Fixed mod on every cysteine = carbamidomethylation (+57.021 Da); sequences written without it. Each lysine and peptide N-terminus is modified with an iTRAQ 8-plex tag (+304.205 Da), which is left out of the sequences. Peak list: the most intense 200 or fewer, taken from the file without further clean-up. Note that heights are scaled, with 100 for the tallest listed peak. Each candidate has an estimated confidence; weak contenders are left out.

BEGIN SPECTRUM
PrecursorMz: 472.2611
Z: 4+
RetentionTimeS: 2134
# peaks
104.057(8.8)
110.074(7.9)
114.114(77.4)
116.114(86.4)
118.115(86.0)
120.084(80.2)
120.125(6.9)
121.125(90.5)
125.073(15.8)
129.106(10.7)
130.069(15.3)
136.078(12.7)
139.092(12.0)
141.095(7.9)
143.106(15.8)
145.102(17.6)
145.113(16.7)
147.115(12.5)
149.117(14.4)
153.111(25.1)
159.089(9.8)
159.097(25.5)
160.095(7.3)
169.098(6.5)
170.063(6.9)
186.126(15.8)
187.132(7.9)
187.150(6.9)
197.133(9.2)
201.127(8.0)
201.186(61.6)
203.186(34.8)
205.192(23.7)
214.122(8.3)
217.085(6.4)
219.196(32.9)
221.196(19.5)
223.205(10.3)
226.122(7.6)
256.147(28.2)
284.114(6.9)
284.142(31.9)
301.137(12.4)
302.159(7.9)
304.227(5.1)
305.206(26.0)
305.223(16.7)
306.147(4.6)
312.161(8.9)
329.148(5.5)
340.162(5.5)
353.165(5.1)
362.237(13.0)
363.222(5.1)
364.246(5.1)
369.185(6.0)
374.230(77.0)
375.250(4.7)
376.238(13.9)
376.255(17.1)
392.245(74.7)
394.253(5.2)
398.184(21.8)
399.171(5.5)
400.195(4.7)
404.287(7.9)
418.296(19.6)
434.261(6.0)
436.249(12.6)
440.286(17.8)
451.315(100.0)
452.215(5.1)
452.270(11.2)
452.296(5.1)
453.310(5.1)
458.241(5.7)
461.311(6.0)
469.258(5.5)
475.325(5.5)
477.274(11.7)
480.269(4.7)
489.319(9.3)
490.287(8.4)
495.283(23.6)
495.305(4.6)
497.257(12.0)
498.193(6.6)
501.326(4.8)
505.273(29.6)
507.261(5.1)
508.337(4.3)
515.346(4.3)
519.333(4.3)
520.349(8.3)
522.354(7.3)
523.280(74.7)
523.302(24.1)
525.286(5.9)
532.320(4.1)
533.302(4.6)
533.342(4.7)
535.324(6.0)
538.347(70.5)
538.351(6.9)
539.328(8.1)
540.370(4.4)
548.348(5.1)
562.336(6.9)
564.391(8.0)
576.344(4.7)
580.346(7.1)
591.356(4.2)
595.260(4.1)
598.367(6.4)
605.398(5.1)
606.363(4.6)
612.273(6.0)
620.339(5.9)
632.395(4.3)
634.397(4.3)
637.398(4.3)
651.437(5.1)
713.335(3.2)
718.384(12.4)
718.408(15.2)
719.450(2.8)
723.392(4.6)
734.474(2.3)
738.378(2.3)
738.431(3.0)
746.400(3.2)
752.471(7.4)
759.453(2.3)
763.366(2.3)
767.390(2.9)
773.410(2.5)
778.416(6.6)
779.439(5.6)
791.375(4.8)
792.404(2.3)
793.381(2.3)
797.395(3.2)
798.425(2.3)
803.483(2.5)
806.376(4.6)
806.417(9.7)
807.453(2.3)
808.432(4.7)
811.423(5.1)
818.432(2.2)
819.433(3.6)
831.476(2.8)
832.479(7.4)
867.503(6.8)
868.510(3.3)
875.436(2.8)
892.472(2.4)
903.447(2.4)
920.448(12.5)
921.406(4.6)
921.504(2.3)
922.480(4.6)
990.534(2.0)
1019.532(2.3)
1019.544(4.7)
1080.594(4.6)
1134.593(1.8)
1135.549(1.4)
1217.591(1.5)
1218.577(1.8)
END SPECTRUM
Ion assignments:
| m/z | ion |
|---|---|
| 451.315 | y1 +K |
| 538.351 | y2 +S |
| 651.437 | y3 +L |
| 752.471 | y4 +T |
| 867.503 | y5 +D |
| 434.261 | y5^2 |
| 392.245 | b1 +S |
| 523.280 | b2 +M |
| 620.339 | b3 +P |
| 806.417 | b4 +W |
| 920.448 | b5 +N |
| 1019.532 | b6 +V |
| 520.349 | y2-18 |
| 634.397 | y3-17 |
| 734.474 | y4-18 |
| 505.273 | b2-18 |
| 903.447 | b5-17 |
| 1217.591 | b8-18 |
| 1218.577 | b8-17 |
| 364.246 | a1 |
| 495.283 | a2 |
| 778.416 | a4 |
| 398.184 | int. PWN |
| 400.195 | int. WNV |
| 612.273 | int. PWNVD |
| 159.089 | imm(W) |
| 114.114 | reporter ion |
| 116.114 | reporter ion |
| 118.115 | reporter ion |
| 868.510 | y5+i |
Call: SMPWNVDTLSK (99%)
Formula: C70[13C]14H136N20[15N]2O24S | Monoisotopic mass: 1885.0229 Da | Precursor error: -4.0 ppm | Matched intensity: 31% | Neutral mass: 1885.015 Da | Order taken from the database: none

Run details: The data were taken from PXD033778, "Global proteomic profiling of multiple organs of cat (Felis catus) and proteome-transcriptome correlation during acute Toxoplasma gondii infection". Sample: Felis catus. The sample: time: 7 days post-infection. The enzyme used for digestion was trypsin. The peptides were measured on TripleTOF 5600.